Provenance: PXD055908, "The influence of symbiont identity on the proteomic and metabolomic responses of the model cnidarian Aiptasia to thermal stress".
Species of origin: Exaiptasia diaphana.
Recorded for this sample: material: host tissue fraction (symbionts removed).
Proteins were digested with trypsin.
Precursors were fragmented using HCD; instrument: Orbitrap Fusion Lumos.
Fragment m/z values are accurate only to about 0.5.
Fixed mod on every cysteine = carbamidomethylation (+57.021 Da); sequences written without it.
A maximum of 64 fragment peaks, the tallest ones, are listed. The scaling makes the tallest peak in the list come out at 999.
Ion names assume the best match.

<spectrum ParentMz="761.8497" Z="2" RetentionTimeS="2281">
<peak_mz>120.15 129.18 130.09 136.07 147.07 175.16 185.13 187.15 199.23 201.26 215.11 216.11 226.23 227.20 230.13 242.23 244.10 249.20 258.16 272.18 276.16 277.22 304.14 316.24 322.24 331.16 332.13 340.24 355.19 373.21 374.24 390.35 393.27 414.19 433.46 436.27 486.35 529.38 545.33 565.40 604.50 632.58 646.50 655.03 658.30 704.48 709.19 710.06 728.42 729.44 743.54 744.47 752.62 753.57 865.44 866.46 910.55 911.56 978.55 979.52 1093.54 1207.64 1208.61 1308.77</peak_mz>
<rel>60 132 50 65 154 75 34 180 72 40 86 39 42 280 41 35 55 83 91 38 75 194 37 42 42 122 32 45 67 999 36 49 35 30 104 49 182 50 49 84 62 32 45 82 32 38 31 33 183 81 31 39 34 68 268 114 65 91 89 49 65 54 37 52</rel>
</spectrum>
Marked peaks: y6 865.44, y5 728.42, a2 187.15, y6 13C 866.46, y6 2+ 433.46, y7 978.55, b2 215.11, y4 565.40, y10 2+ 655.03, y5 13C 729.44, y1 175.16, y8 1093.54, immonium Y 136.07, y9 2+ 604.50, immonium F 120.15, y9 1207.64, y10 1308.77, b5 545.33, y3 436.27, y7 13C 979.52, y2 322.24, b3 316.24, y11 2+ 704.48, y2-H2O 304.14, y9 13C 1208.61, b6 658.30
Interpretation: DVTNDIHYENFR
Est. probability: 0.99
Elemental formula: C66H95N19O23
Calculated monoisotopic mass: 1521.6848 Da
Precursor mass error: +0.0 ppm
Cleavages seen: 11 of 11
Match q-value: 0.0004
Precursor neutral mass: 1521.685 Da
Stretches of unproven order: none